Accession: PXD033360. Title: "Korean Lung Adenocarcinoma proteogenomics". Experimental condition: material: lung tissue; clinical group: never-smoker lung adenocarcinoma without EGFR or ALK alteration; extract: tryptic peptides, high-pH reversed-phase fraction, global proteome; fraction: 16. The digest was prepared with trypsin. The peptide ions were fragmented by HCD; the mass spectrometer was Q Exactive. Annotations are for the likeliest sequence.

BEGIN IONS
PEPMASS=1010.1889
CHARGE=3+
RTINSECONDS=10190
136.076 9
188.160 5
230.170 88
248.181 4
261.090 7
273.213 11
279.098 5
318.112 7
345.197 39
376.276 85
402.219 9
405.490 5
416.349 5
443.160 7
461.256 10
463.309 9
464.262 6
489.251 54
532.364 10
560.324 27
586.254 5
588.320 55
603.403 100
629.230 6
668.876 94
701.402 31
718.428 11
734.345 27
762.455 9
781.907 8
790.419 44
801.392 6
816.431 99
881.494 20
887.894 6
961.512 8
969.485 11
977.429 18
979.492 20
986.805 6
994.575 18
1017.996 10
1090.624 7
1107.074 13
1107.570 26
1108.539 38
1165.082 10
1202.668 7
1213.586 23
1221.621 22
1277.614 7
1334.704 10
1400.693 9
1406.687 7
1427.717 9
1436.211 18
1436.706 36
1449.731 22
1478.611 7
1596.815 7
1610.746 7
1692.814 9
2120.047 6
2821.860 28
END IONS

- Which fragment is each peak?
  603.403,y4
816.431,b6
668.876,y10^2
230.170,tag ion
376.276,y1
588.320,b4
489.251,b3
790.419,y12^2
345.197,b1
1108.539,b8
701.402,b5
560.324,a4
1107.570,y17^2+i
1213.586,b19^2
1221.621,b9
1449.731,b11
881.494,y6
979.492,b7
994.575,y7
1107.074,y17^2
718.428,y5
532.364,y3
461.256,a3
1334.704,b10
1017.996,b16^2
136.076,immonium Y
1692.814,b13
402.219,b2
781.907,y12-NH3^2
1277.614,b21^2
279.098,internal DY

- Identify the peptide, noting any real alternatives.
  {"[TMT6plex]-DGSVIDYELIDQDARDLYDAGVK[TMT6plex]": 0.99}

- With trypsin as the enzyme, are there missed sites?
  The missed-cleavage count is 1, with no cut after R15.